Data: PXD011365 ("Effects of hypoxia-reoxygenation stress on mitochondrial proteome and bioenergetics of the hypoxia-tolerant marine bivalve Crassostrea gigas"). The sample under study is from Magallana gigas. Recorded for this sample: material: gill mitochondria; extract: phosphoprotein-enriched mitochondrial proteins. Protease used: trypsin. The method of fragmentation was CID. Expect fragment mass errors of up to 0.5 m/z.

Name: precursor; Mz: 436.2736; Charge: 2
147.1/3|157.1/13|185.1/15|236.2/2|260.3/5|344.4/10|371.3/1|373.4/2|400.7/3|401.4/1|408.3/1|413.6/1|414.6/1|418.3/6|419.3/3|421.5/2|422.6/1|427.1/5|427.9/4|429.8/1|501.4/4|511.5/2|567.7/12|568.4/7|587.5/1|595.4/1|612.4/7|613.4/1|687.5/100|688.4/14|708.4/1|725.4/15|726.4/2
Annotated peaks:
147.1  y1
260.3  y2
501.4  y4
687.5  y5
344.4  y5++
185.1  b2
612.4  b5
725.4  b6
157.1  a2
613.4  b5 isotope
688.4  y5 isotope
726.4  b6 isotope
Candidates:
  AIWQLIK | 0.99
Modified residues: none; Molecular formula: C43H70N10O9; Mass error: -0.1 ppm; Intensity explained: 77%; Cleavages seen: 4 of 6; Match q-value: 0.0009; Protein: Small ribosomal subunit protein mS26 (A0A8W8IL67); Observed mass: 870.533 Da; Order taken from the database: A1-I2, Q4-L5